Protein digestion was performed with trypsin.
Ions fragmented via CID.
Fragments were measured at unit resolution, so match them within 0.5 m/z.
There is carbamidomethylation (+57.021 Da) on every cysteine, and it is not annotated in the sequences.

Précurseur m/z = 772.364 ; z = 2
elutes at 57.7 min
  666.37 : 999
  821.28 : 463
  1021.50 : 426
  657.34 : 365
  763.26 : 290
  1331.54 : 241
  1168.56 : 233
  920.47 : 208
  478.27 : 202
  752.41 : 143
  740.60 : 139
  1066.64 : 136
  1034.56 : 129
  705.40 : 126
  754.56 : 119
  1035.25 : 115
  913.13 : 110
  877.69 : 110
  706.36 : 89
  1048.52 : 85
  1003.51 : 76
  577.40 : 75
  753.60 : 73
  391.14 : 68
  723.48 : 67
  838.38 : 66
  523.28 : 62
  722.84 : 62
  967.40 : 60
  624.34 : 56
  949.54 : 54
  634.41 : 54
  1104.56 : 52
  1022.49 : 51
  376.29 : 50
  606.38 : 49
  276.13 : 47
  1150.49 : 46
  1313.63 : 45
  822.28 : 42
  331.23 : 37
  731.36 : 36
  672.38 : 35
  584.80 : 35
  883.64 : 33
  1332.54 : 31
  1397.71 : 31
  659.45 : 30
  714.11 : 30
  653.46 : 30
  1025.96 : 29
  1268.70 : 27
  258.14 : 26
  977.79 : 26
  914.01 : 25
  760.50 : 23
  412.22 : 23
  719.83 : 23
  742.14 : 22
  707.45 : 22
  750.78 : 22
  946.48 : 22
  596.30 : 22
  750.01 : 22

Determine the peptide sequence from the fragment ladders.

Precursor m/z 772.364 at 2+ works out to 1542.713 Da neutral mass.

y ladder from the C-terminus, baseline water + proton = 19.018:
y2 276.13: +257.11 = perhaps A + W, or C(+57.02) + P, or E + K/Q, or R + T (order unknown)
y3 391.14: +115.01 = D
y4 478.27: +87.13 = S
y5 577.40: +99.13 = V
y7 821.28: +243.88 = perhaps D + E, or F + P, or L/I + M, or M(+15.99) + P (order unknown)
y8 920.47: +99.19 = V
y9 1021.50: +101.03 = T
y10 1168.56: +147.06 = a gap consistent with F, or M(+15.99)
y11 1331.54: +162.98 = Y
Final y -> MH+: 212.18 = perhaps D + P, or L/I + V (order unknown)

b ladder from the N-terminus, baseline proton = 1.007:
b(n) 376.29: +375.28 = a stretch that the mass alone does not identify
b(n) 523.28: +146.99 = a gap consistent with F, or M(+15.99)
b(n) 624.34: +101.06 = T
b(n) 723.48: +99.14 = V
b(n) 838.38: +114.90 = D
b(n) 967.40: +129.02 = E
b(n) 1066.64: +99.24 = V
b(n) 1268.70: +202.06 = perhaps A + M, or D + S, or T + T (order unknown)
b(n) 1397.71: +129.01 = E
Delta mass, final b ion to full peptide (MH+ minus water): 128.00 = K/Q

The steps fix {212.18}Y{146.99}TVDEVSDE(K/Q), where a mass stands for residues that they leave open.

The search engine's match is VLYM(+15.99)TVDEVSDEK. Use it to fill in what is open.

The gap of 212.18 is VL, calculated 212.152.
The gap of 146.99 is M(+15.99), calculated 147.035.
Total: 1542.712 Da calculated, 1542.713 Da from the precursor.

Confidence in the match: 99%
Peak labels: y2-H2O+ at 258.14 | y2+ at 276.13 | b3+ at 376.29 | y3+ at 391.14 | y4+ at 478.27 | b4+ at 523.28 | y5+ at 577.40 | y10++ at 584.80 | a5+ at 596.30 | b5-H2O+ at 606.38 | b5+ at 624.34 | y11-H2O++ at 657.34 | y11++ at 666.37 | b6-H2O+ at 705.40 | y12++ at 722.84 | b6+ at 723.48 | prec-H2O++ at 763.26 | y7+ at 821.28 | y7+ M+1 at 822.28 | b7+ at 838.38 | y8+ at 920.47 | b8-H2O+ at 949.54 | b8+ at 967.40 | y9-H2O+ at 1003.51 | y9+ at 1021.50 | y9+ M+1 at 1022.49 | b9-H2O+ at 1048.52 | b9+ at 1066.64 | y10-H2O+ at 1150.49 | y10+ at 1168.56 | b11+ at 1268.70 | y11-H2O+ at 1313.63 | y11+ at 1331.54 | y11+ M+1 at 1332.54 | b12+ at 1397.71